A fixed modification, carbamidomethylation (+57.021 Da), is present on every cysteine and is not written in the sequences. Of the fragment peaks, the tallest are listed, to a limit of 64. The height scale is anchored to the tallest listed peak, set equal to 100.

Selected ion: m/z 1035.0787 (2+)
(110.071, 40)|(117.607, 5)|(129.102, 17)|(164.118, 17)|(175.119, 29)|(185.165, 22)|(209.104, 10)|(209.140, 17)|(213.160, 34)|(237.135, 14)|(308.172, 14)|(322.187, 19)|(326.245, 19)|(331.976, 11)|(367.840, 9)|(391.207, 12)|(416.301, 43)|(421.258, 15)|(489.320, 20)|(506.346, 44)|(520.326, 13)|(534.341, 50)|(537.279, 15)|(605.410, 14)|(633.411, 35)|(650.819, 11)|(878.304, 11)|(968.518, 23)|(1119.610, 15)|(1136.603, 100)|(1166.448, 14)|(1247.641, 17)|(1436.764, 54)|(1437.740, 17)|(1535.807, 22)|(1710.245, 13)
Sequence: VILAHVTAQPAPNPEDLKR (0.90)
Modifications: none
Monoisotopic mass: 2068.1429 Da
Error: -0.0 ppm
Explained intensity: 76%
Bonds covered: 8 of 18
Taxon: Bos taurus
Measured neutral mass: 2068.143 Da
Cleavage: one end was not made by the enzyme
Residues the ladder does not order: V1-I2, A4-H5, T7-Q9, P10-A11, P12-D16, L17-K18
What each peak is: 175.119 y1 +R | 416.301 y3 +LK | 968.518 y8 | 1136.603 y10 +PA | 1436.764 y13 +TAQ | 1535.807 y14 +V | 213.160 b2 +VI | 326.245 b3 +L | 534.341 b5 +AH | 633.411 b6 +V | 1247.641 y11-NH3 | 185.165 a2 | 506.346 a5 | 605.410 a6 | 209.104 int(AH) | 209.140 int(HV-CO) | 237.135 int(HV) | 308.172 int(AHV) | 322.187 int(LAH) | 421.258 int(LAHV) | 110.071 imm H

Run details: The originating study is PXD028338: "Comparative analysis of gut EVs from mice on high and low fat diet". The sample was prepared from Mus musculus. Recorded for this sample: material: small intestine-derived extracellular vesicles; treatment: high-fat diet; extract: ultracentrifugation and sucrose cushion EV pellet. The protein sample was treated with trypsin for digestion. The data come from Q Exactive HF.